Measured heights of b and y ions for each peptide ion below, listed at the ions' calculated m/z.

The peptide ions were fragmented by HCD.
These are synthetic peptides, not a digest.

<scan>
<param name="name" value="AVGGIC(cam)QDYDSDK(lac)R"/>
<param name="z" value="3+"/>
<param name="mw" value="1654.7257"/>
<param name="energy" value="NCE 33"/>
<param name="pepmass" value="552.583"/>
<mz>171.113 175.119 228.134 285.156 375.235 398.240 558.270 792.852</mz>
<rel_int>10 100 79 54 6 9 6 9</rel_int>
<ann>"b2" "y1" "b3" "b4" "y2" "b5" "b6" "y13 2+"</ann>
</scan>

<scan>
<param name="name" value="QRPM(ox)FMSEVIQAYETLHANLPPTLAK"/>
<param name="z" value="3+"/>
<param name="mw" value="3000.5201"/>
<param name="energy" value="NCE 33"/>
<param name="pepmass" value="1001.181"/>
<mz>147.113 218.150 331.234 529.334 531.309 626.387 638.375 853.514 924.551 1061.610 1075.014 1132.035 1188.577 1275.742 1940.924</mz>
<rel_int>36 32 20 15 16 100 8 15 42 25 10 30 45 13 8</rel_int>
<ann>"y1" "y2" "y3" "y5" "y10 2+" "y6" "y12 2+" "y8" "y9" "y10" "b18 2+" "b19 2+" "b20 2+" "y12" "b16"</ann>
</scan>

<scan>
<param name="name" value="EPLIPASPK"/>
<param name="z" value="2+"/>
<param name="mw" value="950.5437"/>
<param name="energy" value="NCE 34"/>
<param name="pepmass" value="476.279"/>
<mz>147.113 227.103 244.166 250.147 331.198 340.187 402.235 411.758 499.287 612.372 725.456</mz>
<rel_int>7 1 33 5 18 1 3 1 100 8 5</rel_int>
<ann>"y1" "b2" "y2" "y5 2+" "y3" "b3" "y4" "y8 2+" "y5" "y6" "y7"</ann>
</scan>

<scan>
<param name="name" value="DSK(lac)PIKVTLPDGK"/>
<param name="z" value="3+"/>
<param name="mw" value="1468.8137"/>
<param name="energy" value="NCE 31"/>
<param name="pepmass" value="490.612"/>
<mz>147.113 203.066 204.134 208.611 315.676 319.161 371.211 416.214 420.745 471.269 529.298 630.346 634.385 729.414 741.414 840.483 941.530</mz>
<rel_int>29 14 44 1 2 16 15 100 1 5 19 41 3 38 11 6 2</rel_int>
<ann>"y1" "b2" "y2" "y4 2+" "y6 2+" "y3" "b6 2+" "y4" "b7 2+" "b8 2+" "y5" "y6" "y11 2+" "y7" "b6" "b7" "b8"</ann>
</scan>